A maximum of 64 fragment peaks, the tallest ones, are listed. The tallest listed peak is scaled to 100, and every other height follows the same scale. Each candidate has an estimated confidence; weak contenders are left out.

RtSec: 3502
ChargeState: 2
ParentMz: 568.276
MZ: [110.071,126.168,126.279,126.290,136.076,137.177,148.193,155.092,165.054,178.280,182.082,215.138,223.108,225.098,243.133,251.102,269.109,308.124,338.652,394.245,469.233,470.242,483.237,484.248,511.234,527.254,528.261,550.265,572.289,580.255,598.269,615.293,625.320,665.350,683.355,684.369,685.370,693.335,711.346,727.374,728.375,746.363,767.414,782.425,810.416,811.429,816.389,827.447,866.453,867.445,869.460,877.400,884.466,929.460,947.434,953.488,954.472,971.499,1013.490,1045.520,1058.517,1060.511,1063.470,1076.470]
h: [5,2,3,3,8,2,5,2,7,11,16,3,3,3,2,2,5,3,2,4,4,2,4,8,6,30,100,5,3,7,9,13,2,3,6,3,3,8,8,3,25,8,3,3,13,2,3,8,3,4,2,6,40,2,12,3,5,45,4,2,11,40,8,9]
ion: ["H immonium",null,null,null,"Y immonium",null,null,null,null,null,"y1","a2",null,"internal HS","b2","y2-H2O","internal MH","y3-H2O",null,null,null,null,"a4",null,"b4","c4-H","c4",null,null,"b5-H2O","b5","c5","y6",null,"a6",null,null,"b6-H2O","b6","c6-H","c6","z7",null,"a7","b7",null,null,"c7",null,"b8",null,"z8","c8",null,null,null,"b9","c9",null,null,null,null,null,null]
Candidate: ELMHSIVGSY 0.99
Modifications: none | Theoretical neutral mass: 1134.5379 Da | Bonds covered: 8 of 9 | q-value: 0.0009 | Source protein: Centrosomal protein CEP57L1 (CEP57L1, Q8IYX8) | Protein positions: 4-13 | Species: Homo sapiens | Order taken from the database: E1-L2

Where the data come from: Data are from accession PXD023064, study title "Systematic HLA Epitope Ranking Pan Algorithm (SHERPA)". Taxonomy: Homo sapiens. The samples were not digested with a protease. Peptides were fragmented with EThcD and the spectra were recorded on Orbitrap Fusion Lumos.